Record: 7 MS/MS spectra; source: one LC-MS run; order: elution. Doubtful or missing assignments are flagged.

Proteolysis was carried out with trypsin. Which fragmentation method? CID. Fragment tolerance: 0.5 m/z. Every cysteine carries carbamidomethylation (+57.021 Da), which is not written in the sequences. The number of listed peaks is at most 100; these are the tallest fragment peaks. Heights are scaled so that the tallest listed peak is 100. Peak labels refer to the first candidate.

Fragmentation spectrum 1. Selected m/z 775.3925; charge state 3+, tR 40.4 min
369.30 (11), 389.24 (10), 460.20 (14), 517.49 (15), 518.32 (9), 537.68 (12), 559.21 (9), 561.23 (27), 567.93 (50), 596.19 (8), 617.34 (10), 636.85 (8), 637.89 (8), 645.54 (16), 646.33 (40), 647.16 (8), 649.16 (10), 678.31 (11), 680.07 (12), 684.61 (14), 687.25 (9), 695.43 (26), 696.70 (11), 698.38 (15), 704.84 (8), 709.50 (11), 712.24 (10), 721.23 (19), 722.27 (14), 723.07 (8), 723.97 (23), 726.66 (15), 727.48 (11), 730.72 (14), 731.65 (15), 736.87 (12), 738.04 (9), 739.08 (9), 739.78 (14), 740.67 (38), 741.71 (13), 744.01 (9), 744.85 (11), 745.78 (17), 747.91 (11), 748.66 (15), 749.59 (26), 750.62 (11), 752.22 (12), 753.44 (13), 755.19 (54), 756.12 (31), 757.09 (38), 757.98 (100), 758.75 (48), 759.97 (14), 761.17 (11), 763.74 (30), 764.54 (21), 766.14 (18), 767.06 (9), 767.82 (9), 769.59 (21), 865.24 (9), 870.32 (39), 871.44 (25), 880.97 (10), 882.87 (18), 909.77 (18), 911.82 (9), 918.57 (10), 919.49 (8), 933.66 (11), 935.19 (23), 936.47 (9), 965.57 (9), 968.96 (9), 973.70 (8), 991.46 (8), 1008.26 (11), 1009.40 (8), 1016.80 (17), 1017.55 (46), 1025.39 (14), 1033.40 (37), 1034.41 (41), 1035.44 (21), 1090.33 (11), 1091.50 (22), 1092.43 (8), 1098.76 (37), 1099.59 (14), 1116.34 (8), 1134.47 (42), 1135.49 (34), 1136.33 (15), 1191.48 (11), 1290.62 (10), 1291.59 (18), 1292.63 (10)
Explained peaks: 561.23 = b10²⁺, 636.85 = y12-H2O²⁺, 769.59 = prec-H2O³⁺, 1025.39 = b19²⁺, 1033.40 = y9, 1034.41 = b9, 1035.44 = b9 13C, 1090.33 = y10, 1290.62 = y12, 1291.59 = b12, 1292.63 = b12 13C
First choice: NPVVHKEMVSLGDSNSHSMKK - 65%; or none of these - 35%

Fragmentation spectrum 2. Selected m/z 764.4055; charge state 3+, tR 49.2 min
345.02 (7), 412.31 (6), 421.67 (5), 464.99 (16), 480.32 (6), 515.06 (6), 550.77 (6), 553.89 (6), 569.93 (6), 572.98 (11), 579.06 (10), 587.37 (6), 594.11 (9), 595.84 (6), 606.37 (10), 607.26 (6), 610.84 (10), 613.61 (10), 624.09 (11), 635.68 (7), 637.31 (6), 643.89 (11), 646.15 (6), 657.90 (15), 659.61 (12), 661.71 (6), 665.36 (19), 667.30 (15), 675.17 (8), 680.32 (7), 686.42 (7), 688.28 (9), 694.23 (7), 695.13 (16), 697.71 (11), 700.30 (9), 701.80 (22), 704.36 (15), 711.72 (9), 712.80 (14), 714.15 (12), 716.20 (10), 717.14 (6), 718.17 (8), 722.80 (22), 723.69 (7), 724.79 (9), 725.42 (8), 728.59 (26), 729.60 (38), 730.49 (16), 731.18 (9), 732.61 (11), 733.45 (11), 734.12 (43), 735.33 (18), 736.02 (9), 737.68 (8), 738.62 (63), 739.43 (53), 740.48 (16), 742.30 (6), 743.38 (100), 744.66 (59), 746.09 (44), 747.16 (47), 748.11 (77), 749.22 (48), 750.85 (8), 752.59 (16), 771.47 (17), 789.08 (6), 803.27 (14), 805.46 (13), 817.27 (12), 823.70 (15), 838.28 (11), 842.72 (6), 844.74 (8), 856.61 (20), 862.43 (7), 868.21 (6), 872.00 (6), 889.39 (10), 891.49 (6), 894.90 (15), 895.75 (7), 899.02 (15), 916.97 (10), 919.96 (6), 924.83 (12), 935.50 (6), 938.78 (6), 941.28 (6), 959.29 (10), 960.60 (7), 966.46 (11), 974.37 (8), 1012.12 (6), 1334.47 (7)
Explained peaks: 345.02 = b3, 480.32 = y9²⁺, 587.37 = y11²⁺, 657.90 = b13-H2O²⁺, 667.30 = b13²⁺, 803.27 = y16²⁺, 924.83 = y18²⁺, 974.37 = y19²⁺
First choice: CALVSRGDSGDTLAATQSLLKK - 90%
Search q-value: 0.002; Order taken from the database: C1-L3, S5-R6, G7-D11, T12-L13, A14-K22

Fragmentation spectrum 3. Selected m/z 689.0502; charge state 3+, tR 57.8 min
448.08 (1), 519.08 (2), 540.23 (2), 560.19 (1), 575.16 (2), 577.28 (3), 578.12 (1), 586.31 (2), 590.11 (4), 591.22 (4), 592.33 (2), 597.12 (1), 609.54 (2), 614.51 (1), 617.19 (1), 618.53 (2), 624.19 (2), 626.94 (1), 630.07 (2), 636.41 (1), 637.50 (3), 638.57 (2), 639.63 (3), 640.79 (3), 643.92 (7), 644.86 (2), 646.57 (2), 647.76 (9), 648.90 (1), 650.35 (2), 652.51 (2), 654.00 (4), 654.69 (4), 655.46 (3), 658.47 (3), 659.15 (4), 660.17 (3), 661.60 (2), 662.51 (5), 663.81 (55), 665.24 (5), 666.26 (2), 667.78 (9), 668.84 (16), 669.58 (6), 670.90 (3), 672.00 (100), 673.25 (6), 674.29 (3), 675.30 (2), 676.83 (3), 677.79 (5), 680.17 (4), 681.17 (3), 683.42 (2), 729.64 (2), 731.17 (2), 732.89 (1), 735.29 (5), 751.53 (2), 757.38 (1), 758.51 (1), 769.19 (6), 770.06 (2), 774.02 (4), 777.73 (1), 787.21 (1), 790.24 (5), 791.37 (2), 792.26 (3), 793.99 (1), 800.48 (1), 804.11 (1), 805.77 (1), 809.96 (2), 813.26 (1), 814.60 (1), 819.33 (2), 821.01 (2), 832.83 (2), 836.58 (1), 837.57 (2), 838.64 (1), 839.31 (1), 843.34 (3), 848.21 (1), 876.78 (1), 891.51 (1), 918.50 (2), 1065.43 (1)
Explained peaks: 590.11 = y5, 819.33 = y14²⁺
First choice: LRASFSKPLFQTVAAICR - 95%
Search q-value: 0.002; Order taken from the database: L1-S4, F5-V13, A14-R18

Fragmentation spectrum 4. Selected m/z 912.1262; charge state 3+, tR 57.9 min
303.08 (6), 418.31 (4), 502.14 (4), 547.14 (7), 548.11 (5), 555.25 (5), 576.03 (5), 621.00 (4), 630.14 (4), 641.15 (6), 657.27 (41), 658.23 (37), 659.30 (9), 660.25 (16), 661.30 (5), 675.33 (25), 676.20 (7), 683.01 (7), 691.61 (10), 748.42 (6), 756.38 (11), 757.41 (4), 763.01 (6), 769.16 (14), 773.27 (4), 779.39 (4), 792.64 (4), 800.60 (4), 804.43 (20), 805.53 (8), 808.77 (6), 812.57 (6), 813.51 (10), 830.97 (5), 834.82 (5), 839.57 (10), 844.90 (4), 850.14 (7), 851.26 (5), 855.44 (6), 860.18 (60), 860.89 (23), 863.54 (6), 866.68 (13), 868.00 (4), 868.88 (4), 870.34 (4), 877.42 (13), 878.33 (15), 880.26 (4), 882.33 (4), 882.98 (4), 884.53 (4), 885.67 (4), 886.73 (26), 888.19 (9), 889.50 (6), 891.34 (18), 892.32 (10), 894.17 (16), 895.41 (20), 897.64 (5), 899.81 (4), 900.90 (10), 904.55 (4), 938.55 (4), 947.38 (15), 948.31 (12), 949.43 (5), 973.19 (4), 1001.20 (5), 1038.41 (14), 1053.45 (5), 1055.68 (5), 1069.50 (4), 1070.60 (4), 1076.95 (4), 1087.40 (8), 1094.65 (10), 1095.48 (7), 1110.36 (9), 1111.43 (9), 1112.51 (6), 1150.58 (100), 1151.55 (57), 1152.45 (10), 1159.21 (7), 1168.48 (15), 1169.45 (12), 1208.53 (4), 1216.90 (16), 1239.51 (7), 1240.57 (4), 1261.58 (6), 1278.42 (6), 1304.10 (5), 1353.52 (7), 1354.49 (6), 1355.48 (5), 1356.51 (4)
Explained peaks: 303.08 = y2, 547.14 = y4, 555.25 = b5, 660.25 = y5, 661.30 = y5 13C, 691.61 = b12²⁺, 748.42 = b13²⁺, 756.38 = y6-NH3, 757.41 = y6-NH3 13C, 860.18 = y7, 947.38 = y8, 948.31 = y8 13C, 1038.41 = b9-NH3 or b18²⁺, 1094.65 = b19²⁺, 1110.36 = y9, 1216.90 = b21²⁺, 1353.52 = y11, 1354.49 = y11 13C
First choice: KQAQVKENENVINEYSSILEDQR - 99%
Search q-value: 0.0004; Order taken from the database: K1-V5, K6-I12, S17-I18, E20-D21, Q22-R23

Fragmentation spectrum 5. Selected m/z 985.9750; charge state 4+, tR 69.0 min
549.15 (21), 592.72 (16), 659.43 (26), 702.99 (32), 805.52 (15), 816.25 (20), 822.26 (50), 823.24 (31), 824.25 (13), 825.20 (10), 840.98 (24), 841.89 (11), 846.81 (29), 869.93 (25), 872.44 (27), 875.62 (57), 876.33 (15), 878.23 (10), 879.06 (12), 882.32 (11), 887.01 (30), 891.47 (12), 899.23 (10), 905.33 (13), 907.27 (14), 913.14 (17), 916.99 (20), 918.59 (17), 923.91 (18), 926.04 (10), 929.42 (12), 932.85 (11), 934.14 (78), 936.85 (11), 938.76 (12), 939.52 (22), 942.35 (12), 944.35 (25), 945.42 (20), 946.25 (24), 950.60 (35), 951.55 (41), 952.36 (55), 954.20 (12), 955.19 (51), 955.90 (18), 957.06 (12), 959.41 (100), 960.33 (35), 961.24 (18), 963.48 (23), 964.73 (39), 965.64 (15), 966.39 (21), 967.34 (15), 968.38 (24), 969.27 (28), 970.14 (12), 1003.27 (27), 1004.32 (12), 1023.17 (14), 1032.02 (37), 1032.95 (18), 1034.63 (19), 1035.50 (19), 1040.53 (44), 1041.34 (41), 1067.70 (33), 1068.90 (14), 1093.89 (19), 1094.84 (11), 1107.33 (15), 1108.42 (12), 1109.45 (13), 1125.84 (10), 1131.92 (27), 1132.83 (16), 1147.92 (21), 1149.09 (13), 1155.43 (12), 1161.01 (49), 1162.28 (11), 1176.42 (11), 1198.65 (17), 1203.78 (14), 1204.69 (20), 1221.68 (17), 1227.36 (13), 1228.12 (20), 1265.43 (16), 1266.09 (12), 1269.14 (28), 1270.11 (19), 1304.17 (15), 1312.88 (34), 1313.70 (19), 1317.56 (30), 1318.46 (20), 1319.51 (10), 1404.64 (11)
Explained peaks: 549.15 = y5, 702.99 = y13²⁺, 822.26 = y7, 823.24 = y7 13C, 875.62 = b26³⁺, 1032.02 = b20²⁺, 1040.53 = b31³⁺, 1067.70 = b21²⁺, 1107.33 = y10, 1108.42 = y10 13C, 1176.42 = b23²⁺, 1204.69 = b24²⁺, 1269.14 = b25²⁺, 1312.88 = b26²⁺, 1317.56 = y12, 1318.46 = y12 13C, 1404.64 = y13
First choice: EELAVHGLLESSSEKAPVSVACGGESPLDGICLSEADK - 99%
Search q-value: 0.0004; Order taken from the database: E1-V20, C22-G23, P27-L28, D29-I31, C32-L33, S34-K38

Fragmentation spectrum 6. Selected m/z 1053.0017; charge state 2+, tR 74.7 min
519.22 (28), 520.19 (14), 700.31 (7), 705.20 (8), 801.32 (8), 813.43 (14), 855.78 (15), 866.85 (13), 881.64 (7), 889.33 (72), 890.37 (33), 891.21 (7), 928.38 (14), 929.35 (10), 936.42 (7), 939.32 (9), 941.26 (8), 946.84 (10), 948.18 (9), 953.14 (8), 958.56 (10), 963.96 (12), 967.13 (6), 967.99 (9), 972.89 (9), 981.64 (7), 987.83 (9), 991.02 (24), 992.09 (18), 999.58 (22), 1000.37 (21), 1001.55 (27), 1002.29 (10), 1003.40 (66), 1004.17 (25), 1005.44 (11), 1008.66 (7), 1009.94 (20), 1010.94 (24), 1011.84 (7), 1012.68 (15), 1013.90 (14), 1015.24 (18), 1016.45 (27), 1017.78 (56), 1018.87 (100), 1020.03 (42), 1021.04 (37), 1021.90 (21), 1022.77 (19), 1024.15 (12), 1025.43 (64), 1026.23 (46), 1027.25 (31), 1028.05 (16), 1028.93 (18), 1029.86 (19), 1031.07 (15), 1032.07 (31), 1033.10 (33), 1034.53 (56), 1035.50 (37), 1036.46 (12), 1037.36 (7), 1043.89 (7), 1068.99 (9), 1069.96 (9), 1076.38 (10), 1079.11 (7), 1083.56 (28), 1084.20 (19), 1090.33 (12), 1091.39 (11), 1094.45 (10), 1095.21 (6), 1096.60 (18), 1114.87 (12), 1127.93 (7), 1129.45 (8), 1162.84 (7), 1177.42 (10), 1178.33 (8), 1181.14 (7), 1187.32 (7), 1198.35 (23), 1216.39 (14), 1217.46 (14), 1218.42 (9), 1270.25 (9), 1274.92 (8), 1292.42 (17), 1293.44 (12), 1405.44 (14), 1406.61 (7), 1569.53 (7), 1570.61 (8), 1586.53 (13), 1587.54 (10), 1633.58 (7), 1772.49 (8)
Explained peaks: 519.22 = y4, 700.31 = b7, 705.20 = y5, 813.43 = b8, 866.85 = y15²⁺, 889.33 = y7, 890.37 = y7 13C, 928.38 = b9, 929.35 = b9 13C, 1003.40 = y8, 1015.24 = b10, 1043.89 = prec-H2O²⁺, 1090.33 = y9, 1091.39 = y9 13C, 1177.42 = y10, 1178.33 = y10 13C, 1216.39 = b12, 1292.42 = y11, 1293.44 = y11 13C, 1405.44 = y12, 1406.61 = y12 13C, 1569.53 = b15-NH3, 1570.61 = b15-NH3 13C, 1586.53 = b15, 1587.54 = b15 13C, 1633.58 = y14
First choice: SGEVVEVLDSSNPSWWTGR - 99%
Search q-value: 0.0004; Order taken from the database: S1-V4, E6-V7, P13-S14, W16-R19

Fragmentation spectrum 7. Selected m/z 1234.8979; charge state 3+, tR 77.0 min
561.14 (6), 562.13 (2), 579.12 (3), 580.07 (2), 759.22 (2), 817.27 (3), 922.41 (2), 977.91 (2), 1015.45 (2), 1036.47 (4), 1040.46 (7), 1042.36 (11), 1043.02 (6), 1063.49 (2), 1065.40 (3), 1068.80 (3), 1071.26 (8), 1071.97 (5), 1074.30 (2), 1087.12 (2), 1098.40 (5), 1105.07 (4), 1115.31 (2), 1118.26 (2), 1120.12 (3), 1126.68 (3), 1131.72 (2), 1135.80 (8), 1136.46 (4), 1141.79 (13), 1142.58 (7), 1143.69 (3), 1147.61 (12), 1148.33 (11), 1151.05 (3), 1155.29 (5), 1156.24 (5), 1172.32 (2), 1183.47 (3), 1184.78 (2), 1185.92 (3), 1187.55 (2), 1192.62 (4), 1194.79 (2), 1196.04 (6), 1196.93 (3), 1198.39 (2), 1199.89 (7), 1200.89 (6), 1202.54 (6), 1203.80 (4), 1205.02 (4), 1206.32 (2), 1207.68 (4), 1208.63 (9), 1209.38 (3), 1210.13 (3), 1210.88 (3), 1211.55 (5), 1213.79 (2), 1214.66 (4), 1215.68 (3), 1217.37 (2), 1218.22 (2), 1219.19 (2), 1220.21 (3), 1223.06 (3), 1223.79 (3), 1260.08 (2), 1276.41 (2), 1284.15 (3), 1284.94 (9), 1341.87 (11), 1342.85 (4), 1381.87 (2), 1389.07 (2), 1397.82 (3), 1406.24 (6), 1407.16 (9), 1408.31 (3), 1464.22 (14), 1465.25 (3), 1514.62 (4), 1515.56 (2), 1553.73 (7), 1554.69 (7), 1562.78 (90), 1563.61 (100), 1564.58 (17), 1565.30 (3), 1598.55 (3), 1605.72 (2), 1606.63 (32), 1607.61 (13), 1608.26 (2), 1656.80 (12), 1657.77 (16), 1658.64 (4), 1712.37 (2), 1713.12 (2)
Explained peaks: 1042.36 = y28³⁺, 1071.26 = b20²⁺ or y29³⁺, 1136.46 = b10, 1141.79 = y31-H2O³⁺, 1147.61 = y31³⁺, 1155.29 = y21²⁺, 1284.15 = y23²⁺, 1341.87 = y24²⁺, 1406.24 = y25²⁺, 1407.16 = b26-H2O²⁺, 1562.78 = y13 or y28²⁺, 1606.63 = y29²⁺ or b14-H2O, 1656.80 = y30²⁺
First choice: VYQTSPTDEDEEDDESSAAALFTSELLRQEQAK - 90%
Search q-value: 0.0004; Order taken from the database: V1-Y2, T4-S5, P6-D8, D13-K33